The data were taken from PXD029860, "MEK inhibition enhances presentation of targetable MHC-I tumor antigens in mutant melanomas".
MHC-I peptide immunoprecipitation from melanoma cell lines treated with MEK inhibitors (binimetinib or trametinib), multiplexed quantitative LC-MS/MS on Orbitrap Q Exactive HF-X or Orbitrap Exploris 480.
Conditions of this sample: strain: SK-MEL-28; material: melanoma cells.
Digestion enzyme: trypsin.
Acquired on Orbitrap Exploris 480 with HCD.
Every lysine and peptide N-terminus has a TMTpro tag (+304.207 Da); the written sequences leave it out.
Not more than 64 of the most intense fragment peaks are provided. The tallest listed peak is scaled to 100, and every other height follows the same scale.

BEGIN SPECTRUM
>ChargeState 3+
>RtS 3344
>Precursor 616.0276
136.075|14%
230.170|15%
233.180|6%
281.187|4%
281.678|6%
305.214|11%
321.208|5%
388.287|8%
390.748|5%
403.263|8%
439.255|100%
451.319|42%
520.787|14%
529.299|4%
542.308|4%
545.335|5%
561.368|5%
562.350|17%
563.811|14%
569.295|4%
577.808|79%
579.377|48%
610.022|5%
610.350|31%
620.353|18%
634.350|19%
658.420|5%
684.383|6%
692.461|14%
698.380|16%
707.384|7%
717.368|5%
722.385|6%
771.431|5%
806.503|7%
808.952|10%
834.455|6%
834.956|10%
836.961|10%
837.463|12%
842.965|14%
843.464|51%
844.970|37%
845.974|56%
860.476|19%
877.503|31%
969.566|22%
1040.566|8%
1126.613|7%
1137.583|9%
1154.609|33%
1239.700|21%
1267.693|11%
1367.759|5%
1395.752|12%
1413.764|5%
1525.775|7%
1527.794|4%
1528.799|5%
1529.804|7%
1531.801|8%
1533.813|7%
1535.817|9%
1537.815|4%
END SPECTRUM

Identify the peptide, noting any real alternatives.
* RTLSDYNIQK (0.99)

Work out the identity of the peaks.
136.075 (immonium Y) | 281.678 (y2-NH3++) | 305.214 (tag ion) | 439.255 (b5++) | 451.319 (y1+) | 520.787 (b6++) | 545.335 (b2-NH3+) | 561.368 (y2-H2O+) | 562.350 (y2-NH3+) | 569.295 (b7-NH3++) | 577.808 (b7++) | 579.377 (y2+) | 610.022 (prec-H2O+++) | 610.350 (prec-NH3+++) | 634.350 (b8++) | 658.420 (b3-NH3+) | 684.383 (y9-H2O++) | 692.461 (y3+) | 698.380 (b9++) | 806.503 (y4+) | 860.476 (b5-NH3+) | 877.503 (b5+) | 969.566 (y5+) | 1040.566 (b6+) | 1126.613 (a7+) | 1137.583 (b7-NH3+) | 1154.609 (b7+) | 1239.700 (a8+) | 1267.693 (b8+) | 1367.759 (a9+) | 1395.752 (b9+)

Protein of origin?
Ubiquitin-ribosomal protein eL40 fusion protein (UBA52, P62987), residues 54 to 63 (other genes whose proteins hold it: 3).

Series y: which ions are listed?
y1, y2, y3, y4 and y5.